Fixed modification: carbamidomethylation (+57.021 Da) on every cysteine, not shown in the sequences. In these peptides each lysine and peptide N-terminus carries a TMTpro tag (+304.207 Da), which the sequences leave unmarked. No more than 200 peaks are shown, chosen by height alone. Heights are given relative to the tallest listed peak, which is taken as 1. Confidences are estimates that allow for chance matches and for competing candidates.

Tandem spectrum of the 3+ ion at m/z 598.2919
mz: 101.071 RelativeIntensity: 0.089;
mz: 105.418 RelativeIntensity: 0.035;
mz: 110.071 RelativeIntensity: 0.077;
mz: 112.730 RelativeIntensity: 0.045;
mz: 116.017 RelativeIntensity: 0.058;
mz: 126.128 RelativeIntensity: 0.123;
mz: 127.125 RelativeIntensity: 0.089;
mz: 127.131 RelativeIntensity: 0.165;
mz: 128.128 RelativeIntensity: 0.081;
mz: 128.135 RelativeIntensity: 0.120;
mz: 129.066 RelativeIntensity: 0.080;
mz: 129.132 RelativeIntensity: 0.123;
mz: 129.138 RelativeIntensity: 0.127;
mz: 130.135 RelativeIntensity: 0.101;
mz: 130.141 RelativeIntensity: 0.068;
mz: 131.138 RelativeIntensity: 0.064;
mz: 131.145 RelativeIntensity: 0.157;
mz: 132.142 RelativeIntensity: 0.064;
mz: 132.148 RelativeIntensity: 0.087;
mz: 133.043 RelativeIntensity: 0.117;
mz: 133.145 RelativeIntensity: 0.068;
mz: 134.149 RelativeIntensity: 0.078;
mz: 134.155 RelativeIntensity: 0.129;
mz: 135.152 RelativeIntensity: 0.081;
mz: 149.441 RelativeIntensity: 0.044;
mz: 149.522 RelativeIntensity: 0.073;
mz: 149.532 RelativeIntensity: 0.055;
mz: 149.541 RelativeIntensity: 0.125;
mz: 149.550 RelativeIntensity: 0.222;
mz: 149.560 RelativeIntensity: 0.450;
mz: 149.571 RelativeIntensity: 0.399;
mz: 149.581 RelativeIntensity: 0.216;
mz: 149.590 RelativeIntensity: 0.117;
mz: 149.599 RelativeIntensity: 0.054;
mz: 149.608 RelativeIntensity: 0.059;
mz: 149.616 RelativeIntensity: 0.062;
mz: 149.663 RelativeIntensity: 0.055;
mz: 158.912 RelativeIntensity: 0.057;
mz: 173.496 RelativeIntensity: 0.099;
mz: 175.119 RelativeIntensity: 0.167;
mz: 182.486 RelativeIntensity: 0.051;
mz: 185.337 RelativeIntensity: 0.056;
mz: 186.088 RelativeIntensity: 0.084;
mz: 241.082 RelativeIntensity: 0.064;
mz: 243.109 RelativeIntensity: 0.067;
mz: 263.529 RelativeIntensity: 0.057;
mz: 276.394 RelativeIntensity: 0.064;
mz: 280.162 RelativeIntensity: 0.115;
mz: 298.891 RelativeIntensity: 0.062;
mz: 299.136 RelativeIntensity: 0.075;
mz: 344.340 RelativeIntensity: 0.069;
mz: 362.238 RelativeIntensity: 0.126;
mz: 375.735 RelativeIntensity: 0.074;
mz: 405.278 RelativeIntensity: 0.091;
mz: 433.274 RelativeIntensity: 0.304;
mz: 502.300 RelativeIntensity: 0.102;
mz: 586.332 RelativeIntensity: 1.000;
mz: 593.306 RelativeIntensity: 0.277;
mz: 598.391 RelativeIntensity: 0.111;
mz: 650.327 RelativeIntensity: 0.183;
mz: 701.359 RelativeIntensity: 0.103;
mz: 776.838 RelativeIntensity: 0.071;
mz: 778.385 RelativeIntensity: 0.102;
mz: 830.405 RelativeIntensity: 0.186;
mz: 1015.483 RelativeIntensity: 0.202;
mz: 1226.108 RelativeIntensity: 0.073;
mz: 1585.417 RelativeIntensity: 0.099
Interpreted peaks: y1 +R = 175.119, y5 = 586.332, y6 +D = 701.359, y7 +E = 830.405, y9 +GQ = 1015.483, b1 +G = 362.238, b2 +A = 433.274, b3 +C = 593.306, b4 +G = 650.327, b5 +Q = 778.385, a2 = 405.278, internal GQ = 186.088, internal GQG = 243.109, internal PNS = 299.136, imm. Q = 101.071, imm. C(cam) = 133.043, tag reporter = 126.128, tag reporter = 127.125, tag reporter = 127.131, tag reporter = 128.128, tag reporter = 128.135, tag reporter = 129.132, tag reporter = 129.138, tag reporter = 130.135, tag reporter = 130.141, tag reporter = 131.138, tag reporter = 131.145, tag reporter = 132.142, tag reporter = 132.148, tag reporter = 133.145, tag reporter = 134.149, tag reporter = 134.155, tag reporter = 135.152
Assignment: GACGQGQEDPNSLR 99%
Molecular formula: C65[13C]7H118N22[15N]2O27S
Precursor mass error: +2.5 ppm
Cleavages seen: 9 of 13
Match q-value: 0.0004
From protein: Serine protease HTRA1 (Htra1, Q9R118)
Stretches of unproven order: G6-Q7, P10-L13

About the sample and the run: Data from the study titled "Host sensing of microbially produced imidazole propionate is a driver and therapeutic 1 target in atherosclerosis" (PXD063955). Species sampled: Mus musculus. Proteolysis: trypsin. Instrument: Orbitrap Fusion, HCD.